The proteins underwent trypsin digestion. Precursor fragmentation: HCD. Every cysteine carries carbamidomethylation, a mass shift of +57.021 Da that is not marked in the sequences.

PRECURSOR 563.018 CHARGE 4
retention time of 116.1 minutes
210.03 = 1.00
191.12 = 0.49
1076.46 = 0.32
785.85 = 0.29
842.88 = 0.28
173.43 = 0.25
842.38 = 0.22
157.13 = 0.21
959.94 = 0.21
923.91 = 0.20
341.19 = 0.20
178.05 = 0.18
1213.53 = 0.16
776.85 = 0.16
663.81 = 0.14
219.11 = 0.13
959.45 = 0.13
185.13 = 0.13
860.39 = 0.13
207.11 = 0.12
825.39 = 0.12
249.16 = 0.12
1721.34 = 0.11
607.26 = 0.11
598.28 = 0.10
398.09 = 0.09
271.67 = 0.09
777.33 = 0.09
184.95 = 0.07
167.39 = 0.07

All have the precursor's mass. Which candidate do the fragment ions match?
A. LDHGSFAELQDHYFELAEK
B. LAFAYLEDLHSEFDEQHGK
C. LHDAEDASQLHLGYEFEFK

(B)

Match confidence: 0.99
Annotated peaks: 157.13 a2+ | 185.13 b2+ | 191.12 int. AF-CO | 219.11 int. AF | 341.19 y3+ | 607.26 y10++ | 663.81 y11++ | 776.85 y13-H2O++ | 777.33 y13-NH3++ | 785.85 y13++ | 842.38 y14++ | 842.88 y14++ isotope | 860.39 y7+ | 923.91 y15++ | 959.45 y16++ | 1076.46 y9+ | 1213.53 y10+